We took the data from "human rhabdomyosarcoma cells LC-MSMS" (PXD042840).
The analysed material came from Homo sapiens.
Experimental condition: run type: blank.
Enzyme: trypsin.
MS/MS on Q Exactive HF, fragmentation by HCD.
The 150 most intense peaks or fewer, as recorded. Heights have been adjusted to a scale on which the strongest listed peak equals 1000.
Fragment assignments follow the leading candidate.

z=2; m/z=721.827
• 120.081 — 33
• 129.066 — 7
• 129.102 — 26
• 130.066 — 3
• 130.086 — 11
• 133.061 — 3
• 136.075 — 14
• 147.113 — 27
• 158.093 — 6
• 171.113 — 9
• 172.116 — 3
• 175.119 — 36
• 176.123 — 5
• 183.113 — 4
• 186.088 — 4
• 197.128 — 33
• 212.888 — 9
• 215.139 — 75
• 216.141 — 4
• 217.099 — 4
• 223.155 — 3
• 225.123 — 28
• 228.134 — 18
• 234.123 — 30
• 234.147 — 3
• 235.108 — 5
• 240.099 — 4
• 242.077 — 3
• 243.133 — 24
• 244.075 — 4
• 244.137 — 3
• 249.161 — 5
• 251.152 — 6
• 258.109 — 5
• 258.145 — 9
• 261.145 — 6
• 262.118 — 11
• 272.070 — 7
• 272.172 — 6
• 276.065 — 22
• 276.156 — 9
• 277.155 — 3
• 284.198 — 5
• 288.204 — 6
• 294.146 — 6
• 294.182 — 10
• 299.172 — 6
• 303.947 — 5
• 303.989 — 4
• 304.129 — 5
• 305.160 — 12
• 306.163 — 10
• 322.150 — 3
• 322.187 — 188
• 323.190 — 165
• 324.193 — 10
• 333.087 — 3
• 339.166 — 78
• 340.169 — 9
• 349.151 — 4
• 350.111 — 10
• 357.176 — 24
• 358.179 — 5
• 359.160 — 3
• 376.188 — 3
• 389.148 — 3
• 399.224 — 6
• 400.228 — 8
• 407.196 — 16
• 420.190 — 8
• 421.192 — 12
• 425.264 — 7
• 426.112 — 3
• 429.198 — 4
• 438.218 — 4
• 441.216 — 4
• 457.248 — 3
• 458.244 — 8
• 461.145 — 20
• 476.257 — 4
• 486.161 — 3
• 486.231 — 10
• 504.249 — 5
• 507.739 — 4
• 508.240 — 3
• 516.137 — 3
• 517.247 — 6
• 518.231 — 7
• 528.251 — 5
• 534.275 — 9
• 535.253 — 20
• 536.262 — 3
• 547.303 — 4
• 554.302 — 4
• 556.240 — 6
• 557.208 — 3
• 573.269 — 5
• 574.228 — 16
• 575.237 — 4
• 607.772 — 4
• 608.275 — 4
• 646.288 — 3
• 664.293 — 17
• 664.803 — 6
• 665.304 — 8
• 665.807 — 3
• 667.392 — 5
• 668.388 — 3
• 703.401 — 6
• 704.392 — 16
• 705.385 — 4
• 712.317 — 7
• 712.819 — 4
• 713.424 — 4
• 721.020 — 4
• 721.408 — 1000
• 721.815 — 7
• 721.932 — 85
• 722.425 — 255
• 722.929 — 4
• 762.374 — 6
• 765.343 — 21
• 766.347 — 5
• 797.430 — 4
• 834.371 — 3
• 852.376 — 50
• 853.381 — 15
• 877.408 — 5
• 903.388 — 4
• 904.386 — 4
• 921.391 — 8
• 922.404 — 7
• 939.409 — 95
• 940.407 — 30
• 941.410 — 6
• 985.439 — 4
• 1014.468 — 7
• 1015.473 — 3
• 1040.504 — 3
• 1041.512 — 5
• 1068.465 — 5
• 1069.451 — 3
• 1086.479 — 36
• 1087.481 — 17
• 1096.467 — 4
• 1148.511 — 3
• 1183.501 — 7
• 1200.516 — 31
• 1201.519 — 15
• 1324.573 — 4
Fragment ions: 147.113 y1 +K, 276.156 y2 +E, 407.196 y3 +M, 535.253 y4 +Q, 664.293 y5 +E, 765.343 y6 +T, 852.376 y7 +S, 939.409 y8 +S, 1086.479 y9 +F, 1200.516 y10 +N, 243.133 b2 +EL, 357.176 b3 +N, 504.249 b4 +F, 129.102 y1-18, 130.086 y1-17, 258.145 y2-18, 517.247 y4-18, 518.231 y4-17, 646.288 y5-18, 834.371 y7-18, 921.391 y8-18, 1068.465 y9-18, 1069.451 y9-17, 1183.501 y10-17, 225.123 b2-18, 339.166 b3-18, 486.231 b4-18, 573.269 b5-18, 215.139 a2, 217.099 int(FS-18), 228.134 int(LN), 234.123 int(NF-28), 235.108 int(FS), 240.099 int(EQ-18), 258.109 int(EQ), 262.118 int(NF), 349.151 int(NFS), 389.148 int(EQM), 120.081 immonium F, 216.141 a2 13C, 244.137 b2 13C, 340.169 b3-18 13C, 358.179 b3 13C, 766.347 y6 13C, 853.381 y7 13C, 940.407 y8 13C, 941.410 y8 13C2, 1087.481 y9 13C, 1201.519 y10 13C
Putative peptide: ELNFSSTEQMEK (0.99)
Mods: none | Theoretical neutral mass: 1441.6395 Da | Intensity explained: 28% | Bonds covered: 10 of 11 | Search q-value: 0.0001 | Protein: Retinal rod rhodopsin-sensitive cGMP 3',5'-cyclic phosphodiesterase subunit delta (PDE6D, O43924)